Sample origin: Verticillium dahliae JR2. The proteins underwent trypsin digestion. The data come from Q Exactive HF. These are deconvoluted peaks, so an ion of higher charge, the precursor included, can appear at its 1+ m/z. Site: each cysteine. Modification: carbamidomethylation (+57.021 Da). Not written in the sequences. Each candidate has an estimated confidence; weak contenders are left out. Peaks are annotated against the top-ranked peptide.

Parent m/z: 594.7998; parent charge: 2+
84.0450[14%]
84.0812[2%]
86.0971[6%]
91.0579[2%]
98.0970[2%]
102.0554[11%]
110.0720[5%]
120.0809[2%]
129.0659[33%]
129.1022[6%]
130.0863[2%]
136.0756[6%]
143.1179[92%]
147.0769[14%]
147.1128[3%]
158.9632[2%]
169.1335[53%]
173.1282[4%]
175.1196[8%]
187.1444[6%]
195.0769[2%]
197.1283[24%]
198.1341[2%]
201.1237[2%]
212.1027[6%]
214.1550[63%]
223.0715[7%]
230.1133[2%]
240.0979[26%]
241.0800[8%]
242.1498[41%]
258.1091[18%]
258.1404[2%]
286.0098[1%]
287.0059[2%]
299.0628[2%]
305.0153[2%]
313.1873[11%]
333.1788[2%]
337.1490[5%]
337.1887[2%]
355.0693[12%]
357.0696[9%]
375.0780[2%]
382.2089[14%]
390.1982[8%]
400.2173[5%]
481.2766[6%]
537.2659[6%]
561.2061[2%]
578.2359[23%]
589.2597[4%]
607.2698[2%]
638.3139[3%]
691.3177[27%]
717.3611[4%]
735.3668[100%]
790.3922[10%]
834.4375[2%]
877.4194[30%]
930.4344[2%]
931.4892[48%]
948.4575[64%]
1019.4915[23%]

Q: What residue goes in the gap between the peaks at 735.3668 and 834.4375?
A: Subtraction gives 99.0707, which matches the residue mass of valine (V) (99.0684).

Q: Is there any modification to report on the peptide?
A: Modifications to report: none.

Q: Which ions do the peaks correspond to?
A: 84.0450 (imm E-H2O), 84.0812 (imm K-NH3), 102.0554 (a1), 120.0809 (imm F), 129.1022 (y1-H2O), 130.0863 (y1-NH3), 147.1128 (y1), 230.1133 (a2), 240.0979 (b2-H2O), 241.0800 (b2-NH3), 258.1091 (b2), 333.1788 (y3), 337.1490 (b3-H2O), 390.1982 (y4), 537.2659 (y5), 589.2597 (internal PTFGGE), 638.3139 (y6), 717.3611 (y7-H2O), 735.3668 (y7), 834.4375 (y8), 931.4892 (y9)

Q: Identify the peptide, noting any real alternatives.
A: EQPVPTFGGEK 99%